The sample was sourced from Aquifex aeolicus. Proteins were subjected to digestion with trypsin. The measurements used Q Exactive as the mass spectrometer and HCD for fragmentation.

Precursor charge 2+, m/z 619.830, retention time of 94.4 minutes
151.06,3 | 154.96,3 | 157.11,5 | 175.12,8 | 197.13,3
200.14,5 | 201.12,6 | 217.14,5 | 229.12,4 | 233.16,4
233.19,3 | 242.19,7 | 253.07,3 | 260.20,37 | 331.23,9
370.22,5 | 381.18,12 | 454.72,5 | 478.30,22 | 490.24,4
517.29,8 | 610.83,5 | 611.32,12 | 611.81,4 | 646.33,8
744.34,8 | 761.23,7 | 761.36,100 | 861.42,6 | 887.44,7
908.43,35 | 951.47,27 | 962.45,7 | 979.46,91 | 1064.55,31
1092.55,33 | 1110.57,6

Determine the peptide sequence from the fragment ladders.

From precursor m/z 619.830 and charge 2+, the neutral mass comes to 1237.645 Da.

Reading the y ions from the C-terminus, with water plus a proton (19.018) as the start:
y2 260.20: +241.18 = a gap that fits K + L/I (order open)
y3 331.23: +71.03 = A
y4 478.30: +147.07 = F
Gap from the last y ion to MH+: 760.35 = residues left unassigned

Beginning at a proton (1.007), read the b ions from the N-terminus:
b? 370.22: +369.21 = residues left unassigned
b? 517.29: +147.07 = F
b? 646.33: +129.04 = E
b? 761.36: +115.03 = D
b? 908.43: +147.07 = F
b? 979.46: +71.03 = A
b? 1092.55: +113.09 = L/I
Gap from the last b ion to MH+ - H2O: 128.09 = K

Partial sequence: <gap 369.21>FEDFALK. Mass does not tell L from I, so L stands for either.

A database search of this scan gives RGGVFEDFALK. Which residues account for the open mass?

Gap 369.21 -> RGGV (369.212)
Its calculated mass is 1237.646 Da, and the precursor gives 1237.645.

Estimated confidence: very high
Explained peaks: 761.36 = b7+; 979.46 = b9+; 260.20 = y2+; 908.43 = b8+; 1092.55 = b10+; 1064.55 = y10-H2O+; 951.47 = a9+; 478.30 = y4+; 611.32 = precursor-NH3++; 381.18 = b7++; 331.23 = y3+; 744.34 = b7-NH3+; 517.29 = b5+; 646.33 = b6+; 242.19 = y2-H2O+; 962.45 = b9-NH3+; 454.72 = b8++; 610.83 = precursor-H2O++; 370.22 = b4+; 490.24 = b9++